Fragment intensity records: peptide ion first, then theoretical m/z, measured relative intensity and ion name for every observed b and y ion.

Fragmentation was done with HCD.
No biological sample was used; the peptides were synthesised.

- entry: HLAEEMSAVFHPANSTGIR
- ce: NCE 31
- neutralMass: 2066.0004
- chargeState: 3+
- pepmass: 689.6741
Product m/z,Rel. Int.,annotation
175.119,14.0,y1+
251.150,39.0,b2+
408.222,10.0,y8++
451.230,4.0,b4+
476.752,6.0,y9++
580.273,4.0,b5+
626.793,4.0,b11++
647.347,4.0,y6+
744.375,5.0,y14++
808.896,4.0,y15++
815.437,100.0,y8+
869.382,12.0,b8+
873.417,3.0,y16++
908.936,36.0,y17++
952.496,23.0,y9+
965.478,10.0,y18++
968.451,18.0,b9+
1099.564,16.0,y10+
1115.519,14.0,b10+
1198.633,6.0,y11+
1356.702,4.0,y13+
$$$$

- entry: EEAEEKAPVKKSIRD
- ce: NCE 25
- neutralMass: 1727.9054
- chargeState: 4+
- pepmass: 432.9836
Product m/z,Rel. Int.,annotation
259.092,3.0,b2+
309.682,4.0,y5++
314.863,8.0,y8+++
330.130,3.0,b3+
338.542,2.0,y9+++
373.730,3.0,y6++
381.240,5.0,y10+++
423.264,4.0,y7++
467.268,23.0,y12+++
471.790,47.0,y8++
490.262,8.0,y4+
490.947,100.0,y13+++
507.309,12.0,y9++
533.962,8.0,y14+++
571.356,3.0,y10++
618.357,6.0,y5+
635.878,5.0,y11++
746.452,2.0,y6+
$$$$

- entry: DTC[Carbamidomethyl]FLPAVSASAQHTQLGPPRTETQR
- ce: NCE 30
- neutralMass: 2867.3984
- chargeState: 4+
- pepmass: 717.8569
Product m/z,Rel. Int.,annotation
175.119,1.3,y1+
217.082,3.9,b2+
377.113,15.8,b3+
492.765,1.3,y8++
521.275,2.6,y9++
524.181,9.2,b4+
602.978,2.6,y16+++
626.657,2.6,y17+++
637.265,5.3,b5+
641.847,1.3,y11++
655.668,7.9,y18+++
688.691,14.5,y19+++
692.371,6.6,y12++
712.370,9.2,y20+++
744.721,100.0,y21+++
760.900,13.2,y13++
782.416,14.5,y22+++
824.929,9.2,y14++
860.448,9.2,y15++
903.964,18.4,y16++
939.482,13.2,y17++
982.998,34.2,y18++
1032.533,10.5,y19++
1068.051,5.3,y20++
1116.578,10.5,y21++
1118.052,3.9,b21++
$$$$